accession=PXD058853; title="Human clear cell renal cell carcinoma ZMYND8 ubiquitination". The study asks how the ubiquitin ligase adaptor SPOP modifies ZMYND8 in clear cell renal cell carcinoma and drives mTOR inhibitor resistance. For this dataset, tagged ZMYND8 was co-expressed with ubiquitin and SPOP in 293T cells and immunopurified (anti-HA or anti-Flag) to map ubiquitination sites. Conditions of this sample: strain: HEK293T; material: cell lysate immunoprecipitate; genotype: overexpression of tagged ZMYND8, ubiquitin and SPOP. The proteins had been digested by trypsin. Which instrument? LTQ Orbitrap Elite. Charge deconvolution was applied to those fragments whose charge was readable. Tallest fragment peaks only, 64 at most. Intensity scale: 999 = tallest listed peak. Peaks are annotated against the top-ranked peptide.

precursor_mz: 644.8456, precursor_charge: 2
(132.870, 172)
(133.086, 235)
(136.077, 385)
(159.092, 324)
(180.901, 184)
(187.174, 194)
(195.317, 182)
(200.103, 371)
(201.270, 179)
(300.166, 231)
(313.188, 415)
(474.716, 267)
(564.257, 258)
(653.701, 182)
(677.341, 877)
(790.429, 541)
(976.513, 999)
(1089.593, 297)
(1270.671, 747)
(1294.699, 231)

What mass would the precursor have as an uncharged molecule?
1287.677 Da, where the mass equals 2 times (m/z − 1.00728).

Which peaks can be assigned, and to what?
159.092: Imm-W, 200.103: b2, 313.188: b3, 564.257: y5, 677.341: y6, 790.429: y7, 976.513: y8, 1089.593: y9

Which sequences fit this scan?
QAIWLLC[+57.0215]TGAR
ID confidence: 99%

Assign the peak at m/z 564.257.
The peak at m/z 564.257 is y5: the last 5 residues (CTGAR), charge 1+.

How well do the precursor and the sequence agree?
theoretical_mz=644.8452; error=+0.7 ppm.